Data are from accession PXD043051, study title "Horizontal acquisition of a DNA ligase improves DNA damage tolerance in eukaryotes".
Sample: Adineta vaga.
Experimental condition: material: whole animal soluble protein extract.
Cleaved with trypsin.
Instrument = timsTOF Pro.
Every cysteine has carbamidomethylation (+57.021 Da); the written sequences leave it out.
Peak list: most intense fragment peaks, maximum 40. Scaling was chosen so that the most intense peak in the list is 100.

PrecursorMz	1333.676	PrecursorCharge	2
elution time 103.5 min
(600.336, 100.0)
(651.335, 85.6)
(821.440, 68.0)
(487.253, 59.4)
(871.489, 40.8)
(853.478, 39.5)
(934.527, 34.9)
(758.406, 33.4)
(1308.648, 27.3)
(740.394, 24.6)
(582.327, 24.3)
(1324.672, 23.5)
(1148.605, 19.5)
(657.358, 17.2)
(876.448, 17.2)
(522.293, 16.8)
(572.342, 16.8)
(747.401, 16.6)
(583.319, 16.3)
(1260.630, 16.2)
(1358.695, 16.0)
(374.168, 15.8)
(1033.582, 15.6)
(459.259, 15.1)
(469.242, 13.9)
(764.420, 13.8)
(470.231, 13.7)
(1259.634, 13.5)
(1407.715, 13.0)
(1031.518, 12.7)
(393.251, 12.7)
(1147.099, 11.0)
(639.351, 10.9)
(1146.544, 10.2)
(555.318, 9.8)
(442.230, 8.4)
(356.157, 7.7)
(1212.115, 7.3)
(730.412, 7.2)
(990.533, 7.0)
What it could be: {"TGSQLIGTICDLVCDVVGIEEFIK": "almost certain"}
Explained intensity: 72%
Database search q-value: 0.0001
Order not shown by the fragments: T1-Q4, V17-K24
Assigned peaks:
- 356.157: b4-H2O
- 374.168: b4
- 459.259: a5
- 469.242: b5-H2O
- 470.231: b5-NH3
- 487.253: b5
- 572.342: a6
- 582.327: b6-H2O
- 583.319: b6-NH3
- 600.336: b6
- 639.351: b7-H2O
- 657.358: b7
- 730.412: a8
- 740.394: b8-H2O
- 758.406: b8
- 853.478: b9-H2O
- 871.489: b9
- 934.527: y8
- 1031.518: b10
- 1033.582: y9
- 1146.544: b11
- 1147.099: y20++
- 1148.605: y10
- 1259.634: b12
- 1260.630: b12 isotope
- 1308.648: y11
- 1324.672: parent-H2O++
- 1358.695: b13
- 1407.715: y12